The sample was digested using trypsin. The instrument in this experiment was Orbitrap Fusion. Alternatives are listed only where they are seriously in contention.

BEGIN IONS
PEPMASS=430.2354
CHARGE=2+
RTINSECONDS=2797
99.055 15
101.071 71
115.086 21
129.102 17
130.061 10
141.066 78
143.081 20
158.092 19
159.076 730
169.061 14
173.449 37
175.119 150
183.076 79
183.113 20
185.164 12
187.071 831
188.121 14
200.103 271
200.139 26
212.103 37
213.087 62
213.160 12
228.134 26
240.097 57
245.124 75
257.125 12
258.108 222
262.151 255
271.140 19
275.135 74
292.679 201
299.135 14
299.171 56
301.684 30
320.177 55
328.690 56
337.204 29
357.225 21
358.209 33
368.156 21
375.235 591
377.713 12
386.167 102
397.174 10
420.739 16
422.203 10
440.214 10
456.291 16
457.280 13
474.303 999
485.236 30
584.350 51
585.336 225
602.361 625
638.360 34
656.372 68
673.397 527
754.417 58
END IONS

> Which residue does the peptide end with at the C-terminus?
Arginine [R].

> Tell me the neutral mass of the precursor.
A neutral mass of 858.456 Da follows from (m/z − 1.00728) × 2.

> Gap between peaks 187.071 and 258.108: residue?
It works out to 71.037, which fits alanine (A) (residue mass 71.037).

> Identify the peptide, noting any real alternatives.
DAAQVISR (prob. 99%)

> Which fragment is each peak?
101.071 Q immonium, 115.086 internal AA-CO, 143.081 internal AA, 158.092 y1-NH3, 159.076 a2, 169.061 b2-H2O, 175.119 y1, 185.164 internal VI-CO, 187.071 b2, 200.103 internal AQ, 200.139 internal QV-CO, 213.160 internal VI, 228.134 internal QV, 240.097 b3-H2O, 245.124 y2-NH3, 258.108 b3, 262.151 y2, 271.140 internal AAQ, 292.679 y5-H2O²⁺, 299.171 internal AQV, 301.684 y5²⁺, 328.690 y6-NH3²⁺, 337.204 y6²⁺, 357.225 y3-H2O, 358.209 y3-NH3, 368.156 b4-H2O, 375.235 y3, 386.167 b4, 456.291 y4-H2O, 457.280 y4-NH3, 474.303 y4, 485.236 b5, 584.350 y5-H2O, 585.336 y5-NH3, 602.361 y5, 656.372 y6-NH3, 673.397 y6

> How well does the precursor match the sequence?
Theoretical m/z 430.2352; mass error +0.4 ppm.

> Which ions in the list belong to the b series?
b2, b3, b4 and b5.

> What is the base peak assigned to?
m/z: 474.303 | Ion: y4 | Description: the last 4 residues (VISR), charge 1+

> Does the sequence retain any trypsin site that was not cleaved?
Zero missed sites.